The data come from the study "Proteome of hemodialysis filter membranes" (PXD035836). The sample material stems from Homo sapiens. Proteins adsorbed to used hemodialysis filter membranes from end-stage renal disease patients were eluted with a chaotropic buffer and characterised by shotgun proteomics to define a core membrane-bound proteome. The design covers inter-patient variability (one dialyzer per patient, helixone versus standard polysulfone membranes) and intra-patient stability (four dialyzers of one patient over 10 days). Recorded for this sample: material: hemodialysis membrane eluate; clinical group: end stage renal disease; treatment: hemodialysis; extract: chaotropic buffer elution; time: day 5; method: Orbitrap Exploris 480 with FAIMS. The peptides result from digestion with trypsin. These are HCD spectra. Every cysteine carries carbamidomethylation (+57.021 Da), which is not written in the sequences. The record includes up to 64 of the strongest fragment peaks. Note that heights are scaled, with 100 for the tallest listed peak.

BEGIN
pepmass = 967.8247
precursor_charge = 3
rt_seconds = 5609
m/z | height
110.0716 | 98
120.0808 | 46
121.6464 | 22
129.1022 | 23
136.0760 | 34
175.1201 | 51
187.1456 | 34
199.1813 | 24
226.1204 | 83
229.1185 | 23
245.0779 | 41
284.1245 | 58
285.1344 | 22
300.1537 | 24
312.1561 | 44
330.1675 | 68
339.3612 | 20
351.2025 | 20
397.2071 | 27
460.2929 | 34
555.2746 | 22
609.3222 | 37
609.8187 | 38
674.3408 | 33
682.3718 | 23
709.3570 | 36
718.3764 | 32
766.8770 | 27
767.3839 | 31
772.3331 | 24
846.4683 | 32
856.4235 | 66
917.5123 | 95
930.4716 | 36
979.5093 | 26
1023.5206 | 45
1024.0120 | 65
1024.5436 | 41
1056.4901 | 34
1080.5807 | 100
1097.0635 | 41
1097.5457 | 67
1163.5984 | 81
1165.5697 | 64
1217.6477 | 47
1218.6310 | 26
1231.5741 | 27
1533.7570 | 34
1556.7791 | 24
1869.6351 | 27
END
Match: ITDLEHFAESLIADEHYAKEEIATR (prob. 90%)
Modified residues: none; Calculated mass: 2900.4192 Da; Share of listed intensity explained: 59%; Bond coverage: 13 of 24; From protein: Spectrin alpha chain, erythrocytic 1 (SPTA1, P02549); Taxon: Homo sapiens; Measured neutral mass: 2900.452 Da
Peaks accounted for: y1 = 175.1201, y4 = 460.2929, y6 = 718.3764, y7 = 846.4683, y8 = 917.5123, y9 = 1080.5807, y10 = 1217.6477, y10++ = 609.3222, y13++ = 766.8770, y18++ = 1023.5206, y19++ = 1097.0635, y20++ = 1165.5697, b3 = 330.1675, b6 = 709.3570, b7 = 856.4235, b9 = 1056.4901, b3-H2O = 312.1561, a2 = 187.1456, internal DL = 229.1185, internal DE = 245.0779, internal HF = 285.1344, imm H = 110.0716, imm F = 120.0808, imm Y = 136.0760, y10++ isotope = 609.8187, y13++ isotope = 767.3839